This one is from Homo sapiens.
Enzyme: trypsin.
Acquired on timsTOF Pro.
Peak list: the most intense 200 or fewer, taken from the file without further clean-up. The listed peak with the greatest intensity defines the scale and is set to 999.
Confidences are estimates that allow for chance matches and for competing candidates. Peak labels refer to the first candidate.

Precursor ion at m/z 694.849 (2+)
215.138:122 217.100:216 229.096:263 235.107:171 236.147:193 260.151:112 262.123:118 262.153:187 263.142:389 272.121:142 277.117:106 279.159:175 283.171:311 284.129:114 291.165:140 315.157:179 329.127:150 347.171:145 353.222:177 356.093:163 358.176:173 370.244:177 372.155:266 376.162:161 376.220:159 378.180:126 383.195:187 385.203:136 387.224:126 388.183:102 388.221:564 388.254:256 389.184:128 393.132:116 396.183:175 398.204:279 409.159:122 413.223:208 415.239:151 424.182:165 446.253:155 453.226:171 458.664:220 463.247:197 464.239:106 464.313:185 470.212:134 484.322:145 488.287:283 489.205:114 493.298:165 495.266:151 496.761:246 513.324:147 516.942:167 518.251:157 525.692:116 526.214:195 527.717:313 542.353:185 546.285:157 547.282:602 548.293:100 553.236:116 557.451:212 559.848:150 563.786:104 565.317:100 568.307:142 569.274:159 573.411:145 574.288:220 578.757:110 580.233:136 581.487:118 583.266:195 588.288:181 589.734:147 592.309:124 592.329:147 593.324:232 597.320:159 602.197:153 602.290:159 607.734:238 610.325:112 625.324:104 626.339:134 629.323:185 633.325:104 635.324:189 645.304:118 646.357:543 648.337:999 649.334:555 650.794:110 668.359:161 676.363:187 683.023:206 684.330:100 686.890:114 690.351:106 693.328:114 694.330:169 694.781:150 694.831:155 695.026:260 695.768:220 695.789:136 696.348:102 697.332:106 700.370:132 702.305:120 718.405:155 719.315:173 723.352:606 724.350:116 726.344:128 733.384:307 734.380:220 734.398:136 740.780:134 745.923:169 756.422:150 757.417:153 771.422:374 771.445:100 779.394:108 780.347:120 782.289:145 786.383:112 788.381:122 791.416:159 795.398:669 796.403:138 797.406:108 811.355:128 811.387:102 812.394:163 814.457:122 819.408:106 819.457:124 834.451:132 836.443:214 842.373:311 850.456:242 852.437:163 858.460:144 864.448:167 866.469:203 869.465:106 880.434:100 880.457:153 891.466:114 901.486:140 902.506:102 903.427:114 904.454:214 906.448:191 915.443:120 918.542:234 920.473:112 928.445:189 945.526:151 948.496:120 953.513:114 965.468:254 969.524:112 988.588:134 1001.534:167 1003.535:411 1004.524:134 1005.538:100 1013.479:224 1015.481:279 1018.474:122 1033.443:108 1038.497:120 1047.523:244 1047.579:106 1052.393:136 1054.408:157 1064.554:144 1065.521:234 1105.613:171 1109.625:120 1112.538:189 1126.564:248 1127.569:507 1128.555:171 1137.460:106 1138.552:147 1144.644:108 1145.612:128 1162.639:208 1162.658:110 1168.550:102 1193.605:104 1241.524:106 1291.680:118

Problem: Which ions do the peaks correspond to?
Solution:
- 291.165: y3
- 388.221: y4
- 648.337: y6
- 795.398: y7
- 398.204: y7++
- 1013.479: y9
- 1126.564: y10
- 563.786: y10++
- 263.142: b2
- 376.220: b3
- 463.247: b4
- 723.352: b6-H2O
- 649.334: y6 isotope
- 724.350: b6-H2O isotope
- 796.403: y7 isotope
- 797.406: y7 2nd isotope

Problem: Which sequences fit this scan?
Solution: YVLSMFPYPSGK 99%

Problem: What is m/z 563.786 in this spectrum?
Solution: At m/z 563.786: y10++, corresponding to the last 10 residues (LSMFPYPSGK), charge 2+.

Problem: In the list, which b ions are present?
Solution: b2, b3 and b4.

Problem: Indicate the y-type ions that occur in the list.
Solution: y3, y4, y6, y7, y9 and y10.